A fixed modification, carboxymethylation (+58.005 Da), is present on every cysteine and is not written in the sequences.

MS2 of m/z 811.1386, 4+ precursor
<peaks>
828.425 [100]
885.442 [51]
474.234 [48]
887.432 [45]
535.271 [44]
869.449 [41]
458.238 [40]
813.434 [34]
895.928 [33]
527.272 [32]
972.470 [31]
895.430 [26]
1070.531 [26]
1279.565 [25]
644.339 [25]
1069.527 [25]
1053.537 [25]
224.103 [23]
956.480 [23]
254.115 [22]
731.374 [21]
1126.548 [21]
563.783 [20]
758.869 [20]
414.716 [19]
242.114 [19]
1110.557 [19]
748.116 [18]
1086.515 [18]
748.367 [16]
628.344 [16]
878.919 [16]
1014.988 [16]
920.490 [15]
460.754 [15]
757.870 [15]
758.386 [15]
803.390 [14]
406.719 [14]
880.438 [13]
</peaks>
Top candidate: GPSGP[Oxidation]P[Oxidation]GPDGNKGEPGVLGAP[Oxidation]GTAGPSGPSGLP[Oxidation]GER
Probability: 10%
Competing matches: GPSGPP[Oxidation]GP[Oxidation]DGNKGEPGVLGAP[Oxidation]GTAGPSGPSGLP[Oxidation]GER 10%; GPSGPP[Oxidation]GPDGNKGEP[Oxidation]GVLGAP[Oxidation]GTAGPSGPSGLP[Oxidation]GER 5%; GPSGP[Oxidation]P[Oxidation]GPDGNKGEP[Oxidation]GVLGAPGTAGPSGPSGLP[Oxidation]GER 5%
The doubt is over which residue is modified.
Neutral mass: 3240.525 Da
What each peak is (best match): b3-H2O (224.103) | b3 (242.114) | y8++ (414.716) | y4 (474.234) | y11++ (535.271) | y12++ (563.783) | y6 (644.339) | y7 (731.374) | y8 (828.425) | b20-NH3++ (878.919) | y9 (885.442) | b20++ (887.432) | y10 (972.470) | y11 (1069.527) | y11 isotope (1070.531) | y12 (1126.548) | b14 (1279.565)

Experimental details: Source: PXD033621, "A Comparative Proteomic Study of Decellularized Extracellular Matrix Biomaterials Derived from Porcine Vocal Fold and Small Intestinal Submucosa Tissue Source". Biological source: Sus scrofa. Sample details: material: vocal fold; treatment: decellularized. Proteolysis: trypsin. The experiment used Orbitrap Fusion as its mass spectrometer.